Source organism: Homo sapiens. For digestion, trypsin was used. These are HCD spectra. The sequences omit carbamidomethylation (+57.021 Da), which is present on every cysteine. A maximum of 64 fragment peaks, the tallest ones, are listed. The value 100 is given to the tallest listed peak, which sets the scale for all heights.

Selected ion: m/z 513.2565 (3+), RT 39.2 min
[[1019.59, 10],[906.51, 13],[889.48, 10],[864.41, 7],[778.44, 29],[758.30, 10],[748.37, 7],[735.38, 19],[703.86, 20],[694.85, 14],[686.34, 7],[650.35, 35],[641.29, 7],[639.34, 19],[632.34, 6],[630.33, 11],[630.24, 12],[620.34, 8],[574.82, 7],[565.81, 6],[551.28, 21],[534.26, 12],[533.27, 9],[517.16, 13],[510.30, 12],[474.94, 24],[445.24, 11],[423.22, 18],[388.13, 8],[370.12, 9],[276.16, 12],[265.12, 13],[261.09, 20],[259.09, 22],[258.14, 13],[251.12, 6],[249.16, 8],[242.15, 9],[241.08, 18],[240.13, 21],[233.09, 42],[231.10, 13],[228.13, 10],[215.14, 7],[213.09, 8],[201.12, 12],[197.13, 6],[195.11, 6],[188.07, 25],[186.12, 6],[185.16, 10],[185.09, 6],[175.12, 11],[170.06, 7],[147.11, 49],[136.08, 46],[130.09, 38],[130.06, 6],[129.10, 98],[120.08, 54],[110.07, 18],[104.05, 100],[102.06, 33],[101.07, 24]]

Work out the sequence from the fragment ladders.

The precursor m/z of 513.2565 at charge 3+ translates to a neutral mass of 1536.748 Da.

With water plus a proton (19.018) as the starting point, the y ladder from the C-terminus reads:
y1 147.11: +128.09 = K
y2 276.16: +129.05 = E
y3 423.22: +147.06 = F
y4 551.28: +128.06 = Q
y5 650.35: +99.07 = V
y6 778.44: +128.09 = K
y7 906.51: +128.07 = Q
y8 1019.59: +113.08 = L/I
Gap from the last y ion to MH+: 518.16 = a gap that this step does not resolve

Partial sequence: [518.16]LQKVQFEK. I and L are not distinguished.

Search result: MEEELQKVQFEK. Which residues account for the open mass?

518.16: MEEE, 518.168 by calculation
The whole peptide comes to 1536.749 Da, against 1536.748 measured.

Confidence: confident
Fragment assignments: 101.07 -> imm Q; 102.06 -> imm E; 104.05 -> imm M; 120.08 -> imm F; 129.10 -> y1-H2O; 130.09 -> y1-NH3; 147.11 -> y1; 228.13 -> int VQ; 231.10 -> int EE-CO; 233.09 -> a2; 241.08 -> int EE-H2O; 242.15 -> int LQ; 258.14 -> y2-H2O; 259.09 -> int EE; 261.09 -> b2; 276.16 -> y2; 423.22 -> y3; 445.24 -> y7-NH3(2+); 510.30 -> y8(2+); 533.27 -> y4-H2O; 534.26 -> y4-NH3; 551.28 -> y4; 565.81 -> y9-H2O(2+); 574.82 -> y9(2+); 630.33 -> y10-H2O(2+); 632.34 -> y5-H2O; 639.34 -> y10(2+); 650.35 -> y5; 694.85 -> y11-H2O(2+); 703.86 -> y11(2+); 778.44 -> y6; 889.48 -> y7-NH3; 906.51 -> y7; 1019.59 -> y8